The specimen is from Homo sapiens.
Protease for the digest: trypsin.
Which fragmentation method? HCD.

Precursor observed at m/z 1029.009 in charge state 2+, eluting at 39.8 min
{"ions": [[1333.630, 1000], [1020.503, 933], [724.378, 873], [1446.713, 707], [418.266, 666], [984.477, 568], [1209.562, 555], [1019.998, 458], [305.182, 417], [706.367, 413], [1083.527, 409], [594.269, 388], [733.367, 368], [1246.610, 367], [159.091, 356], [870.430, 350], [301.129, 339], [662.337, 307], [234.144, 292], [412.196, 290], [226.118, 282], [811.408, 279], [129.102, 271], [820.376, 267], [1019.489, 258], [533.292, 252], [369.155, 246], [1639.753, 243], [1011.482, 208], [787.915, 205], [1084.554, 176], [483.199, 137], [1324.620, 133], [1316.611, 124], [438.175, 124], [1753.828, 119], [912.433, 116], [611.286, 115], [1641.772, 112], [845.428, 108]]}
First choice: (pyro)-QAWNKLSYVNHAEDLASK (99%)
PTMs: cyclisation to pyroglutamate on the N-terminus | Theoretical neutral mass: 2056.0014 Da | Intensity explained: 84% | Cleavages seen: 14 of 17 | Protein: Cyclin-dependent kinase 14 (CDK14, O94921) | Location: 381-398 | Organism: Homo sapiens | Neutral mass: 2056.003 Da | Order taken from the database: Q1-W3, S17-K18
Fragment assignments:
y2	234.144
y3	305.182
y4	418.266
y5	533.292
y6	662.337
y7	733.367
y8	870.430
y9	984.477
y10	1083.527
y11	1246.610
y12	1333.630
y13	1446.713
y14 2+	787.915
b3	369.155
b4	483.199
b5	611.286
b6	724.378
b7	811.408
b11	1324.620
b14	1639.753
b14 2+	820.376
b16 2+	912.433
y1-H2O	129.102
y12-NH3	1316.611
b5-NH3	594.269
b6-H2O	706.367
precursor-H2O 2+	1019.998
precursor-NH3 2+	1020.503
internal WN	301.129
imm(W)	159.091